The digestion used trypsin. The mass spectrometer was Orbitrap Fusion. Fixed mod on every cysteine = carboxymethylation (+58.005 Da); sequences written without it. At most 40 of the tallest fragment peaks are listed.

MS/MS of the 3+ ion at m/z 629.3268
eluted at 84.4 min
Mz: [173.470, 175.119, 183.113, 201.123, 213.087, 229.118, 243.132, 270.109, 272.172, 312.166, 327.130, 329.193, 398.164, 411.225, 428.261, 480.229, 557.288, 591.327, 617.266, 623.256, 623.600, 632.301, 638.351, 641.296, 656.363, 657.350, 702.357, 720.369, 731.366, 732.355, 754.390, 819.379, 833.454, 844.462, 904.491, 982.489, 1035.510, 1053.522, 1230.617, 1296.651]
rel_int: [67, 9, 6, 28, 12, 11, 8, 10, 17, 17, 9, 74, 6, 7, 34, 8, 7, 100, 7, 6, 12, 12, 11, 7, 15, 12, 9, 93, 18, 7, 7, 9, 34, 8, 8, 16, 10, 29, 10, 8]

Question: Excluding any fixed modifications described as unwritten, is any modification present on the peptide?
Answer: No, none.

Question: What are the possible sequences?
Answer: EVLSQVGGPDALEYVPGR
Estimated probability: 0.99

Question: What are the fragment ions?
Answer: 175.119: y1, 201.123: a2, 213.087: PD internal, 229.118: b2, 243.132: LE internal, 270.109: GPD internal, 312.166: y3-NH3, 327.130: GGPD internal, 329.193: y3, 411.225: b4-H2O, 428.261: y4, 557.288: b5, 591.327: y5, 638.351: b6-H2O, 656.363: b6, 702.357: y6-H2O, 720.369: y6, 833.454: y7, 904.491: y8, 982.489: b10, 1035.510: b11-H2O, 1053.522: b11, 1230.617: y12

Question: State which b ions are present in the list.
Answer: b2, b5, b6, b10 and b11.

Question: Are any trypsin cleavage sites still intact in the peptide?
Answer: No.

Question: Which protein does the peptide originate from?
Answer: Isoleucine--tRNA ligase, mitochondrial (A0A8D1VQX1), residues 577 to 594 (not unique: other genes encoding it, 14).